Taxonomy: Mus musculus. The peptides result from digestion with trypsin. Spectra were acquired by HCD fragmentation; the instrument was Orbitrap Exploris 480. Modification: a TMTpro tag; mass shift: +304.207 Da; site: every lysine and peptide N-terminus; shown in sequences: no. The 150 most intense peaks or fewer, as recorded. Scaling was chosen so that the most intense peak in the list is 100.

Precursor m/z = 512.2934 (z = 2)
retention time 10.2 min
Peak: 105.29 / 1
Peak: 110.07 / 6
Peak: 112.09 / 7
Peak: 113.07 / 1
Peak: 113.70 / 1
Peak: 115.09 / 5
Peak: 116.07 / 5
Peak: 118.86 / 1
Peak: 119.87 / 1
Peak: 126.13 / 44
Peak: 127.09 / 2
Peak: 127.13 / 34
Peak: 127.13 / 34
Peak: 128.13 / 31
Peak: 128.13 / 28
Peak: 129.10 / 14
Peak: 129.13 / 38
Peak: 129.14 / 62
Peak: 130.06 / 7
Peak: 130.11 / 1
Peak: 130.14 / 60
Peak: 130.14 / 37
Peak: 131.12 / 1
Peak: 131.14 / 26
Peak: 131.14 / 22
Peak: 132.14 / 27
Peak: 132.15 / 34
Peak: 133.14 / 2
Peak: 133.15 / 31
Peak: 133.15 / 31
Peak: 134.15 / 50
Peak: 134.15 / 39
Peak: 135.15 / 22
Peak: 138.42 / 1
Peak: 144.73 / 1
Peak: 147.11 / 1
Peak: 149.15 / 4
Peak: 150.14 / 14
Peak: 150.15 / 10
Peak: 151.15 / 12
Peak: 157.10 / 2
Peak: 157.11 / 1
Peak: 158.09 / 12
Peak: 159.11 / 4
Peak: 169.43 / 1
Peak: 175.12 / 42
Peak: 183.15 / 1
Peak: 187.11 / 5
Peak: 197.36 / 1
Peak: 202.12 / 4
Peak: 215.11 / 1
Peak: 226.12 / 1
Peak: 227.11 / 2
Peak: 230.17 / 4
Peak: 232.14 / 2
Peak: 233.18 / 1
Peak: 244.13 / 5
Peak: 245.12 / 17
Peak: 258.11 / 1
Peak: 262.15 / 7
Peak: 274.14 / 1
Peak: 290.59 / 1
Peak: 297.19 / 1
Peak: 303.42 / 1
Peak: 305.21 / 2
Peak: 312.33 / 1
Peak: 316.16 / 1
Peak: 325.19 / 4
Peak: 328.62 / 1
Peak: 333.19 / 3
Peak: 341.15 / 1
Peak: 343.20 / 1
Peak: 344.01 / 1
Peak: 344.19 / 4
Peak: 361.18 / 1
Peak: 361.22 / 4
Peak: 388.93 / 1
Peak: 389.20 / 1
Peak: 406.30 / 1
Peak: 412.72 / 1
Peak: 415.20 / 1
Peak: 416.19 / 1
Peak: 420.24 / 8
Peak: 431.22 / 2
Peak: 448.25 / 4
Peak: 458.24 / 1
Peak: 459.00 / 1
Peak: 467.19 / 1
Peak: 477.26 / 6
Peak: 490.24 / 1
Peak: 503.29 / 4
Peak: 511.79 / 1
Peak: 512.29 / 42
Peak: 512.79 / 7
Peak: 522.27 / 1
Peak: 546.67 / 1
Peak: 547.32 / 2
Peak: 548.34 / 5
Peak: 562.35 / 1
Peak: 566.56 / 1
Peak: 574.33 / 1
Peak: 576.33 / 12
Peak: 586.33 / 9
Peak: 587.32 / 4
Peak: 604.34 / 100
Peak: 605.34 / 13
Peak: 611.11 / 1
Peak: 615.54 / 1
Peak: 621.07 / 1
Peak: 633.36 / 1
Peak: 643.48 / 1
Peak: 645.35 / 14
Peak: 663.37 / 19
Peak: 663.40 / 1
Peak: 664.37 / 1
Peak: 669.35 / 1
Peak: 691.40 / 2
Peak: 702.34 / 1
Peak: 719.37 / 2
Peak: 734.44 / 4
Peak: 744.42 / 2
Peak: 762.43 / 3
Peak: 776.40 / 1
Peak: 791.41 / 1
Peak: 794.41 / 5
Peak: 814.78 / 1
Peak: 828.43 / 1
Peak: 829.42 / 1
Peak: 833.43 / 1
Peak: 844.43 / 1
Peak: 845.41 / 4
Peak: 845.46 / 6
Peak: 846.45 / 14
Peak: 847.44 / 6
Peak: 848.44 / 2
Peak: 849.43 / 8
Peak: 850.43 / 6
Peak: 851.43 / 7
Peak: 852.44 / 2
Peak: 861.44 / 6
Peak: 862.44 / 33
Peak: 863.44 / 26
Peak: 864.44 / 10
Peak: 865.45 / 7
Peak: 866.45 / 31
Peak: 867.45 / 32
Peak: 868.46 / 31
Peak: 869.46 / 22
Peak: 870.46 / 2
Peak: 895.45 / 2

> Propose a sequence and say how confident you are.
DGVSVSR
Posterior probability: 99%
Could also be: none in contention

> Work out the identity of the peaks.
112.09 is Imm-R-NH3, 126.13 is tag reporter, 127.13 is tag reporter, 127.13 is tag reporter, 128.13 is tag reporter, 128.13 is tag reporter, 129.10 is int GV-CO, 129.13 is tag reporter, 129.14 is tag reporter, 130.14 is tag reporter, 130.14 is tag reporter, 131.14 is tag reporter, 131.14 is tag reporter, 132.14 is tag reporter, 132.15 is tag reporter, 133.14 is tag reporter, 133.15 is tag reporter, 133.15 is tag reporter, 134.15 is tag reporter, 134.15 is tag reporter, 135.15 is tag reporter, 157.10 is int GV, 157.11 is y1-H2O, 158.09 is y1-NH3, 159.11 is int VS-CO, 175.12 is y1, 187.11 is int VS, 226.12 is int GVS-H2O, 244.13 is int GVS, 245.12 is y2-NH3, 262.15 is y2, 274.14 is int SVS, 305.21 is cleaved tag, 343.20 is int GVSV, 344.19 is y3-NH3, 361.22 is y3, 420.24 is b1, 431.22 is y4-NH3, 448.25 is y4, 477.26 is b2, 503.29 is p-H2O++, 512.29 is p++, 512.79 is p++ isotope, 547.32 is y5, 548.34 is a3, 576.33 is b3, 586.33 is y6-H2O, 587.32 is y6-NH3, 604.34 is y6, 605.34 is y6 isotope, 645.35 is b4-H2O, 663.37 is b4, 664.37 is b4 isotope, 734.44 is a5, 744.42 is b5-H2O, 762.43 is b5

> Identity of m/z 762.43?
What appears at m/z 762.43 is b5, namely the first 5 residues (DGVSV), charge 1+.

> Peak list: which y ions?
y1, y2, y3, y4, y5 and y6.

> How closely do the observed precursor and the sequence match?
The computed m/z is 512.2913; the error is therefore +4.0 ppm.

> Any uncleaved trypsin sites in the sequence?
It has none.